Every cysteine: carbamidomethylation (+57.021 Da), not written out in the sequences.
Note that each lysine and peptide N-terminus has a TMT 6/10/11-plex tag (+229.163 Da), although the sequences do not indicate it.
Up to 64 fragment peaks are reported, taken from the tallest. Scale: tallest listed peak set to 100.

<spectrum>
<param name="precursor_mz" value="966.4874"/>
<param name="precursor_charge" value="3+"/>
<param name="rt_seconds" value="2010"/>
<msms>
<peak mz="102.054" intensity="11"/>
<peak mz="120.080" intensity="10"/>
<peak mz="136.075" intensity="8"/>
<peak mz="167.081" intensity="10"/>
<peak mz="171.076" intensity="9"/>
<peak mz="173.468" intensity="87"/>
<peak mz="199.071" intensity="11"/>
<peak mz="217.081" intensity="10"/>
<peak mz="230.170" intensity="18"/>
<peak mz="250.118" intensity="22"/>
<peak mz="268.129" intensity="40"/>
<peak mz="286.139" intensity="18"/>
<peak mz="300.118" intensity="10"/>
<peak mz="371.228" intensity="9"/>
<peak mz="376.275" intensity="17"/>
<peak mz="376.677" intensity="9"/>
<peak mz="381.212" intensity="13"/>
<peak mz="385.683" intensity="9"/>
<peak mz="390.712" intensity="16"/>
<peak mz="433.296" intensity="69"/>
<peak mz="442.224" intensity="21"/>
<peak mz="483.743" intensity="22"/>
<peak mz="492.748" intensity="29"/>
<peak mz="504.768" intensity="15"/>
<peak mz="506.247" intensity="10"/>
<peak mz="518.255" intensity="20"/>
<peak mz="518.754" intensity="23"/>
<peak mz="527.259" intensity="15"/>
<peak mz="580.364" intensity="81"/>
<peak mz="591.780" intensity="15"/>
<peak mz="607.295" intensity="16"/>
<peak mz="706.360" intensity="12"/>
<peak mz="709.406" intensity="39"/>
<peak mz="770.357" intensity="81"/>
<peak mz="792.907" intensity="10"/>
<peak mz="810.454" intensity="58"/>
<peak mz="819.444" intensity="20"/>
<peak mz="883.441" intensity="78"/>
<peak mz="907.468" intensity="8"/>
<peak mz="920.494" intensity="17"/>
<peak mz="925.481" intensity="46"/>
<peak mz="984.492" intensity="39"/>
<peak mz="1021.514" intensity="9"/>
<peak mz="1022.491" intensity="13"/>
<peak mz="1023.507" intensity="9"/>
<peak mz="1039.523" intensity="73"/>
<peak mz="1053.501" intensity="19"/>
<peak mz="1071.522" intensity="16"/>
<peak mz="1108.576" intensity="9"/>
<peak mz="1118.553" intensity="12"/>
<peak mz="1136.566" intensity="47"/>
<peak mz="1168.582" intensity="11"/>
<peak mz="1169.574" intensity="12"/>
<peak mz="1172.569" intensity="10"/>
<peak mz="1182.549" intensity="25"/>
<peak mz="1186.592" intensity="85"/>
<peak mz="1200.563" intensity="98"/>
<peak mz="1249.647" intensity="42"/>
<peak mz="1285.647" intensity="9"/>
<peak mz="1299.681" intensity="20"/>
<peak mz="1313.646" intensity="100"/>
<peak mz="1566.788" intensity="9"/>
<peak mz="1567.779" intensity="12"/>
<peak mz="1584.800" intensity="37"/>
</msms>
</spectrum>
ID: M[Oxidation]ETYLTSELPSTLFNDTEFGK
Conf.: 99%
Modifications: oxidation on M1
Monoisotopic mass: 2896.4458 Da
Error: -1.9 ppm
Explained intensity: 78%
Bond coverage: 17 of 20
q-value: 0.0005
From protein: S-formylglutathione hydrolase (CTHT_0070110, G0SHI2)
Peaks accounted for:
102.054	imm(E)
120.080	imm(F)
136.075	imm(Y)
199.071	int(SE-H2O)
217.081	int(SE)
230.170	tag ion
268.129	int(PST-H2O)
286.139	int(PST)
376.275	y1+
433.296	y2+
506.247	b2+
580.364	y3+
607.295	b3+
706.360	b4-CH4SO+
709.406	y4+
770.357	b4+
792.907	y12++
810.454	y5+
819.444	b5-CH4SO+
883.441	b5+
907.468	y6-H2O+
920.494	b6-CH4SO+
925.481	y6+
984.492	b6+
1021.514	y7-H2O+
1022.491	y7-NH3+
1039.523	y7+
1053.501	b7-H2O+
1071.522	b7+
1136.566	b8-CH4SO+
1168.582	y8-H2O+
1169.574	y8-NH3+
1172.569	a8+
1182.549	b8-H2O+
1186.592	y8+
1200.563	b8+
1249.647	b9-CH4SO+
1285.647	a9+
1299.681	y9+
1313.646	b9+
1566.788	y12-H2O+
1567.779	y12-NH3+
1584.800	y12+

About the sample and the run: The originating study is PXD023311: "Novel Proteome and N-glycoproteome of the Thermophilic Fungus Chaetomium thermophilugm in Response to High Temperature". The analysed material came from Thermochaetoides thermophila. Experimental condition: strain: CGMCC 3.17990; material: mycelium; medium: CCM medium; time: 3 days growth; temperature: 30, 50 and 55 °C mixed in one TMT set; fraction: 16. Cleavage enzyme: trypsin. MS/MS on Q Exactive Plus, fragmentation by HCD.